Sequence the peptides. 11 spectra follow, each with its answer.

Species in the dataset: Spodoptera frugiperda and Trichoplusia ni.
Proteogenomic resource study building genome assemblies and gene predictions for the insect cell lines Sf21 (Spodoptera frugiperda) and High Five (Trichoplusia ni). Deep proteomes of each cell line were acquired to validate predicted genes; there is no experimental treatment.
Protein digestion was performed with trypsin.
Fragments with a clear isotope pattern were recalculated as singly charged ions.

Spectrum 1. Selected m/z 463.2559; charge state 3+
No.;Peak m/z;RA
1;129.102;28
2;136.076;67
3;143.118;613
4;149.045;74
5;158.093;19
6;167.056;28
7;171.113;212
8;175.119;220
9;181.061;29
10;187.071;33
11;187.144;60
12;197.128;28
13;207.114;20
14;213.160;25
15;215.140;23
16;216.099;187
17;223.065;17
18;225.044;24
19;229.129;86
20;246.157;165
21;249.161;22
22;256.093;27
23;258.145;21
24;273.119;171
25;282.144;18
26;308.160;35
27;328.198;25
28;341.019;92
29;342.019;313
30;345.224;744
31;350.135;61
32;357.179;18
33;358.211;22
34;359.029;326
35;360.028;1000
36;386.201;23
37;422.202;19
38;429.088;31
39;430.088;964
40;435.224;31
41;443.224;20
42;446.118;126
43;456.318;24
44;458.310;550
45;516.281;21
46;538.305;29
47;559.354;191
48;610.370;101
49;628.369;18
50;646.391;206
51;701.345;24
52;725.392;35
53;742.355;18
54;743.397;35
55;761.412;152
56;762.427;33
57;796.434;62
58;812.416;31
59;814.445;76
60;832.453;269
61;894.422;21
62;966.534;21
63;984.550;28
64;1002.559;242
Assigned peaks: 175.119 = y1 +R, 246.157 = y2 +A, 345.224 = y3 +V, 458.310 = y4 +I, 559.354 = y5 +T, 646.391 = y6 +S, 761.412 = y7 +D, 832.453 = y8 +A, 1002.559 = y10 +GL, 171.113 = b2 +GI, 258.145 = b3 +S, 386.201 = b4 +Q, 443.224 = b5 +G, 158.093 = y1-NH3, 229.129 = y2-NH3, 328.198 = y3-NH3, 814.445 = y8-H2O, 984.550 = y10-H2O, 143.118 = a2, 358.211 = a4, 187.071 = AD internal, 187.144 = TI-CO internal, 197.128 = TI-H2O internal, 213.160 = IV internal, 215.140 = TI internal, 216.099 = SQ internal, 273.119 = SQG internal, 357.179 = GLAD internal
Plausible peptides:
1. GISQGLADSTIVAR (0.99)
Mods: none
Bonds covered: 12 of 13
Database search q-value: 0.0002
Organism: Trichoplusia ni
Residues the ladder does not order: G1-I2

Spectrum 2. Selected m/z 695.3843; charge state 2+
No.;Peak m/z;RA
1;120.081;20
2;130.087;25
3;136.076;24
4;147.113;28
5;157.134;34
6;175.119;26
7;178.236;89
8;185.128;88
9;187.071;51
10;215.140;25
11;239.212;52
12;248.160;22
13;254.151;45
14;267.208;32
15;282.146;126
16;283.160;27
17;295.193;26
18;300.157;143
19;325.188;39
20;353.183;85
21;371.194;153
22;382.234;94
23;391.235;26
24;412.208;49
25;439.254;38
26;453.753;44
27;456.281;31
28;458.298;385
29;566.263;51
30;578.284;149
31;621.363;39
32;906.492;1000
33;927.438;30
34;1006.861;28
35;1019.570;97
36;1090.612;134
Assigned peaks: 147.113 = y1 +K, 248.160 = y2 +T, 458.298 = y4 +PL, 621.363 = y5 +Y, 906.492 = y8 +PTS, 453.753 = y8++, 1019.570 = y9 +L, 1090.612 = y10 +A, 187.071 = b2 +EG, 300.157 = b3 +I, 371.194 = b4 +A, 130.087 = y1-NH3, 282.146 = b3-H2O, 353.183 = b4-H2O, 157.134 = IA-CO internal, 185.128 = IA internal, 215.140 = LT internal, 136.076 = immonium Y
Plausible peptides:
1. EGIALPTSYPLTK (0.99)
Mods: none
Bonds covered: 8 of 12
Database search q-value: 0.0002
Organism: Trichoplusia ni
Residues the ladder does not order: E1-G2, P6-S8, P10-L11

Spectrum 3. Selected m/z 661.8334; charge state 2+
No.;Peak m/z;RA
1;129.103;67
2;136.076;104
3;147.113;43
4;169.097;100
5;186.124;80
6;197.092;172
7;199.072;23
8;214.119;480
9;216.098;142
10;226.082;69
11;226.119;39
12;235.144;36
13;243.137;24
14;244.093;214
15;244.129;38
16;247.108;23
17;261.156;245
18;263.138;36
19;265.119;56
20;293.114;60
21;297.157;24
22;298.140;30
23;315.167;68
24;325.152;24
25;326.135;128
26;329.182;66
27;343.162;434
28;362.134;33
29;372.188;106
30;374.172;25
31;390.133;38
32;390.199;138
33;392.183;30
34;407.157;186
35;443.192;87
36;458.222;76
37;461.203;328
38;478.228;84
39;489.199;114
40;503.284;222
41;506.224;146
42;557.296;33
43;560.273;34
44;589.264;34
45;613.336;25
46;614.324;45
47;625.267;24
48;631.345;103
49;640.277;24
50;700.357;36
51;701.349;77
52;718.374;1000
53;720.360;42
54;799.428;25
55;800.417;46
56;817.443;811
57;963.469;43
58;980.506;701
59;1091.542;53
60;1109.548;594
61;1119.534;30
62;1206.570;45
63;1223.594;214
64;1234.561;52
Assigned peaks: 147.113 = y1 +K, 261.156 = y2 +N, 390.199 = y3 +E, 503.284 = y4 +L, 631.345 = y5 +Q, 718.374 = y6 +S, 817.443 = y7 +V, 980.506 = y8 +Y, 1109.548 = y9 +E, 1223.594 = y10 +N, 214.119 = b2 +VN, 343.162 = b3 +E, 506.224 = b4 +Y, 129.103 = y1-H2O, 244.129 = y2-NH3, 372.188 = y3-H2O, 613.336 = y5-H2O, 700.357 = y6-H2O, 701.349 = y6-NH3, 799.428 = y7-H2O, 800.417 = y7-NH3, 1091.542 = y9-H2O, 1206.570 = y10-NH3, 197.092 = b2-NH3, 325.152 = b3-H2O, 326.135 = b3-NH3, 489.199 = b4-NH3, 186.124 = a2, 315.167 = a3, 478.228 = a4, 216.098 = SQ internal, 226.082 = NE-H2O internal, 235.144 = YV-CO internal, 243.137 = LE internal, 244.093 = NE internal, 263.138 = YV internal, 265.119 = EY-CO internal, 293.114 = EY internal, 329.182 = SQL internal, 374.172 = EYV-H2O internal, 392.183 = EYV internal, 407.157 = NEY internal, 458.222 = SQLE internal, 136.076 = immonium Y
Plausible peptides:
1. VNEYVSQLENK (0.99)
Mods: none
Bonds covered: 10 of 10
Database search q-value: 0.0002
Organism: Trichoplusia ni
Residues the ladder does not order: none

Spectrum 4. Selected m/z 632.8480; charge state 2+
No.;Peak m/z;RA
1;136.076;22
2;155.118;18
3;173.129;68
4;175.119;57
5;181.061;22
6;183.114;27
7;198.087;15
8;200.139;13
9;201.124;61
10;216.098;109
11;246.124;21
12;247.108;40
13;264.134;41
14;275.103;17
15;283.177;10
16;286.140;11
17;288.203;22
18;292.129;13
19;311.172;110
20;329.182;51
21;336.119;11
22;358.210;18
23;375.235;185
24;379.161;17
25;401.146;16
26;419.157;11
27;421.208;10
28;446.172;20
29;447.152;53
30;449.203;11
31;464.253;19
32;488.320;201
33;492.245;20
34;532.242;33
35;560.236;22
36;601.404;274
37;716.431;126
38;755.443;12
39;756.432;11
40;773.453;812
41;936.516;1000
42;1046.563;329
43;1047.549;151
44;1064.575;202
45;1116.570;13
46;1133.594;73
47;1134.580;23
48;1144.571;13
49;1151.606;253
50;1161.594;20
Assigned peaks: 175.119 = y1 +R, 288.203 = y2 +L, 375.235 = y3 +S, 488.320 = y4 +I, 601.404 = y5 +I, 716.431 = y6 +D, 773.453 = y7 +G, 936.516 = y8 +Y, 1064.575 = y9 +Q, 1151.606 = y10 +S, 201.124 = b2 +LS, 329.182 = b3 +Q, 492.245 = b4 +Y, 358.210 = y3-NH3, 755.443 = y7-H2O, 756.432 = y7-NH3, 1046.563 = y9-H2O, 1047.549 = y9-NH3, 1133.594 = y10-H2O, 1134.580 = y10-NH3, 183.114 = b2-H2O, 311.172 = b3-H2O, 532.242 = b5-NH3, 173.129 = a2, 464.253 = a4, 198.087 = SQ-H2O internal, 216.098 = SQ internal, 264.134 = QY-CO internal, 286.140 = GDI internal, 292.129 = QY internal, 336.119 = YGD internal, 379.161 = SQY internal, 449.203 = YGDI internal, 136.076 = immonium Y
Plausible peptides:
1. LSQYGDIISLR (0.99)
Mods: none
Bonds covered: 10 of 10
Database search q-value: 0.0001
Residues the ladder does not order: none

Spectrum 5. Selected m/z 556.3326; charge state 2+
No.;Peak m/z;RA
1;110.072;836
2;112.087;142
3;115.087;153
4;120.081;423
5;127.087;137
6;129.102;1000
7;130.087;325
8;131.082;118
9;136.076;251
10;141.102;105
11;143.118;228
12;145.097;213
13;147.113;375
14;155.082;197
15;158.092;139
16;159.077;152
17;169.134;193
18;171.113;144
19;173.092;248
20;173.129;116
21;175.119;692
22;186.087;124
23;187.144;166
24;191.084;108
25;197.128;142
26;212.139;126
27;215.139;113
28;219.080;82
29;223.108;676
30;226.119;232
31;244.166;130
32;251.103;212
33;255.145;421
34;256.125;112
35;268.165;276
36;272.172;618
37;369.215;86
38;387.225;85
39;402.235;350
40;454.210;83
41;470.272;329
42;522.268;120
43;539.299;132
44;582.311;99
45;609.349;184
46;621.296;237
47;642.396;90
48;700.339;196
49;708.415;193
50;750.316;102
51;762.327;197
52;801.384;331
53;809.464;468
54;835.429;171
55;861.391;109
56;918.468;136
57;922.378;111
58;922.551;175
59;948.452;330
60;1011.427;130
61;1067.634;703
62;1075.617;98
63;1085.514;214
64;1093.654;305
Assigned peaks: 175.119 = y1 +R, 272.172 = y2 +P, 470.272 = y4 +PT, 173.092 = b2 +AT, 387.225 = b4 +LT, 642.396 = b6 +VR, 158.092 = y1-NH3, 255.145 = y2-NH3, 609.349 = y5-NH3, 708.415 = y6-NH3, 809.464 = y7-NH3, 922.551 = y8-NH3, 155.082 = b2-H2O, 268.165 = b3-H2O, 369.215 = b4-H2O, 145.097 = a2, 112.087 = immonium R-NH3
Plausible peptides:
1. ATLTVRPTPR (0.99)
Mods: none
Bonds covered: 5 of 9
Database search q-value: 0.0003
Organism: Spodoptera frugiperda
Residues the ladder does not order: A1-T2, L3-T4, V5-R6, P7-T8

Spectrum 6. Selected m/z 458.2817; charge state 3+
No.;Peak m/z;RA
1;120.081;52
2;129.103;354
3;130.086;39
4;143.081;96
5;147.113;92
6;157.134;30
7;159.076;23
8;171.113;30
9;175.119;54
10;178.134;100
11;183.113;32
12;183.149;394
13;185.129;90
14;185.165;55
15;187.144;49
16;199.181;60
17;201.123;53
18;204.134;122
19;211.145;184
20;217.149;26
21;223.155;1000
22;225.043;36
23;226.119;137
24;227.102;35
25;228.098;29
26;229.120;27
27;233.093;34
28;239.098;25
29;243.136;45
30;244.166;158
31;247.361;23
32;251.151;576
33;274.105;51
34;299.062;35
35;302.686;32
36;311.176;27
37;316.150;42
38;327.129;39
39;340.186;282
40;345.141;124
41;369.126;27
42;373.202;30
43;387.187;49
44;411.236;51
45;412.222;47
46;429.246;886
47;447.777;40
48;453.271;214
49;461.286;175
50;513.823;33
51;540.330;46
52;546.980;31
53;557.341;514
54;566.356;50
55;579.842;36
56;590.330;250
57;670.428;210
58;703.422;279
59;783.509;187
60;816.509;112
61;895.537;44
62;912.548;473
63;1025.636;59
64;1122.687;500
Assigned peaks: 147.113 = y1 +K, 204.134 = y2 +G, 429.246 = y4 +PQ, 557.341 = y5 +K, 670.428 = y6 +I, 783.509 = y7 +L, 912.548 = y8 +E, 1025.636 = y9 +I, 1122.687 = y10 +P, 251.151 = b2 +HI, 461.286 = b4 +PI, 590.330 = b5 +E, 703.422 = b6 +L, 816.509 = b7 +I, 129.103 = y1-H2O, 130.086 = y1-NH3, 411.236 = y4-H2O, 412.222 = y4-NH3, 447.777 = y8-H2O++, 223.155 = a2, 183.149 = IP-CO internal, 211.145 = IP internal, 226.119 = PQ internal, 243.136 = IE internal, 340.186 = PIE internal, 453.271 = IPIE internal, 566.356 = PIELI internal
Plausible peptides:
1. HIPIELIKPQGK (0.99)
Mods: none
Bonds covered: 9 of 11
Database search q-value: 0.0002
Organism: Trichoplusia ni
Residues the ladder does not order: H1-I2, P9-Q10

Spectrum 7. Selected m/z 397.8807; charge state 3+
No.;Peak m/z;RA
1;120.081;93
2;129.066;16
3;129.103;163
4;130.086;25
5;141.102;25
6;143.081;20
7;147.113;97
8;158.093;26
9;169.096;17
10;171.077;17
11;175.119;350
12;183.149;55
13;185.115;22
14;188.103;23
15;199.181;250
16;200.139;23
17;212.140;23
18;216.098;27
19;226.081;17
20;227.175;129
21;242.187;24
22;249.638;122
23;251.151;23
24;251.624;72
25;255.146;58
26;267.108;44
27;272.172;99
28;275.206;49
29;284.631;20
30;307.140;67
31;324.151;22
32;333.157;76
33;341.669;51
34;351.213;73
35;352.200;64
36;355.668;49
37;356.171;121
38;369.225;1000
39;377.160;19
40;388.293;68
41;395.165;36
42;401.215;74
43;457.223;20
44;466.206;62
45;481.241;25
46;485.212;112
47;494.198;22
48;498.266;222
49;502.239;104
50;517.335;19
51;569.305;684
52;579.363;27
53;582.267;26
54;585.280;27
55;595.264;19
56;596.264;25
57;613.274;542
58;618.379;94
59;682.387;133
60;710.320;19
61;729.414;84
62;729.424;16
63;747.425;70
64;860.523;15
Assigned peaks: 175.119 = y1 +R, 272.172 = y2 +P, 369.225 = y3 +P, 185.115 = y3++, 579.363 = y5 +PL, 356.171 = b3 +FAH, 485.212 = b4 +E, 613.274 = b5 +Q, 307.140 = b5++, 710.320 = b6 +P, 355.668 = b6++, 158.093 = y1-NH3, 255.146 = y2-NH3, 351.213 = y3-H2O, 352.200 = y3-NH3, 595.264 = b5-H2O, 457.223 = a4, 585.280 = a5, 267.108 = HE internal, 377.160 = HEQ-H2O internal, 395.165 = HEQ internal, 466.206 = AHEQ internal, 120.081 = immonium F
Plausible peptides:
1. FAHEQPLPPR (0.99)
Mods: none
Bonds covered: 7 of 9
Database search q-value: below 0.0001
Organism: Trichoplusia ni
Residues the ladder does not order: F1-H3

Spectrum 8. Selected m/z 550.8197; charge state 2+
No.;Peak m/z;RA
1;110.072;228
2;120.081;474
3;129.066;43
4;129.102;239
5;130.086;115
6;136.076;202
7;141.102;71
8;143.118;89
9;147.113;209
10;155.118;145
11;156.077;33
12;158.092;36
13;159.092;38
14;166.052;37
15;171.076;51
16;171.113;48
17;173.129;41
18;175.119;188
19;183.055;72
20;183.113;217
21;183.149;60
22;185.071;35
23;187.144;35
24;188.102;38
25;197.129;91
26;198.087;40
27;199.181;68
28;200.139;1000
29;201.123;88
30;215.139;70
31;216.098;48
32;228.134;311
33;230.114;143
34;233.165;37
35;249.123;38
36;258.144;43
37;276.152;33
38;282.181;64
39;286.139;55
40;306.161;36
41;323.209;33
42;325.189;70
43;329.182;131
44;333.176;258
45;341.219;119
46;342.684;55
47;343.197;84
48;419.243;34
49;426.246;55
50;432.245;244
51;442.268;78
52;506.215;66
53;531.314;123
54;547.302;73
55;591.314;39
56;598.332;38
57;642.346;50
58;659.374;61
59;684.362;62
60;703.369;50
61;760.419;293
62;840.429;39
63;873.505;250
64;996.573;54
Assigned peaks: 147.113 = y1 +K, 276.152 = y2 +E, 333.176 = y3 +G, 432.245 = y4 +V, 531.314 = y5 +V, 659.374 = y6 +Q, 760.419 = y7 +T, 873.505 = y8 +L, 228.134 = b2 +NL, 341.219 = b3 +L, 442.268 = b4 +T, 129.102 = y1-H2O, 130.086 = y1-NH3, 258.144 = y2-H2O, 642.346 = y6-NH3, 323.209 = b3-H2O, 200.139 = a2, 187.144 = LT-CO internal, 197.129 = LT-H2O internal, 215.139 = LT internal, 230.114 = TQ internal, 286.139 = VGE internal, 325.189 = LTQ-H2O internal, 329.182 = TQV internal, 343.197 = LTQ internal
Plausible peptides:
1. NLLTQVVGEK (0.99)
Mods: none
Bonds covered: 8 of 9
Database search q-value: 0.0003
Residues the ladder does not order: N1-L2

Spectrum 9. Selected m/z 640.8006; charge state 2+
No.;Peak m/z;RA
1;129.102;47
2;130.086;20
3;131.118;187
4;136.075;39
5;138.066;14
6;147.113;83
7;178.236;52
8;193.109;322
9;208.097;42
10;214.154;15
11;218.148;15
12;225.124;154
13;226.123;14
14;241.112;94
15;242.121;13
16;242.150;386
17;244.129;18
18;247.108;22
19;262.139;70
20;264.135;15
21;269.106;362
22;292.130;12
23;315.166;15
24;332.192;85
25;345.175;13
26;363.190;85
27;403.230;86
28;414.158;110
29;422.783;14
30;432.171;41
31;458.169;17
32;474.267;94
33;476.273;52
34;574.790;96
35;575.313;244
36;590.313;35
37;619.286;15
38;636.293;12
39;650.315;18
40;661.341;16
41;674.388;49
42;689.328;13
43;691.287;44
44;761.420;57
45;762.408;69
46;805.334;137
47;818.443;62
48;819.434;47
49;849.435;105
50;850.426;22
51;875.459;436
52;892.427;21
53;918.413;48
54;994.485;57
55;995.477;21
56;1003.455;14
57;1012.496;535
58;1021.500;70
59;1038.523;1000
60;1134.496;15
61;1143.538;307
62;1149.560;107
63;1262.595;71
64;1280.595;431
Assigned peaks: 147.113 = y1 +K, 262.139 = y2 +D, 363.190 = y3 +T, 476.273 = y4 +L, 590.313 = y5 +N, 661.341 = y6 +A, 762.408 = y7 +T, 849.435 = y8 +S, 1012.496 = y9 +Y, 1143.538 = y10 +M, 269.106 = b2 +HM, 432.171 = b3 +Y, 691.287 = b6 +STA, 805.334 = b7 +N, 918.413 = b8 +L, 1134.496 = b10 +TD, 129.102 = y1-H2O, 130.086 = y1-NH3, 244.129 = y2-H2O, 345.175 = y3-H2O, 994.485 = y9-H2O, 995.477 = y9-NH3, 414.158 = b3-H2O, 241.112 = a2, 1280.595 = prec, 136.075 = immonium Y
Plausible peptides:
1. HMYSTANLTDK (0.99)
Mods: none
Bonds covered: 10 of 10
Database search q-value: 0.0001
Organism: Trichoplusia ni
Residues the ladder does not order: none

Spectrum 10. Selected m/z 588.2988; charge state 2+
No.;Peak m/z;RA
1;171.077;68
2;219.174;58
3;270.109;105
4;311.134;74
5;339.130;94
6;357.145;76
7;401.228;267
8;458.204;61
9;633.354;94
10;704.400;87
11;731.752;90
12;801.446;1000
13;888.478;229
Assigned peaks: 633.354 = y6, 704.400 = y7 +A, 801.446 = y8 +P, 401.228 = y8++, 888.478 = y9 +S, 270.109 = b3-H2O, 357.145 = b4-H2O
Plausible peptides:
1. EGTSPAANSLTK (0.90)
Mods: none
Bonds covered: 4 of 11
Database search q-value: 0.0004
Organism: Trichoplusia ni
Residues the ladder does not order: E1-T3, A7-K12

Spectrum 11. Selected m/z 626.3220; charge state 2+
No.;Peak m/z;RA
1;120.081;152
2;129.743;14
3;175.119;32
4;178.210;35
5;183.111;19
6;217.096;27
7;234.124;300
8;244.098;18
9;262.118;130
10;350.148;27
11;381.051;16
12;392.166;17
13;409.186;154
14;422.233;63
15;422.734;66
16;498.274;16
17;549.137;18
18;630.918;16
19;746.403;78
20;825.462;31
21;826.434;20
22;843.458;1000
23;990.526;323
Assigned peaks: 175.119 = y1 +R, 746.403 = y6, 843.458 = y7 +P, 422.233 = y7++, 990.526 = y8 +F, 262.118 = b2 +NF, 409.186 = b3 +F, 826.434 = y7-NH3, 234.124 = a2, 120.081 = immonium F, 422.734 = y7++ isotope
Plausible peptides:
1. NFFPSEEILR (0.90)
Mods: none
Bonds covered: 4 of 9
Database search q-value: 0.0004
Organism: Trichoplusia ni
Residues the ladder does not order: N1-F2, S5-L9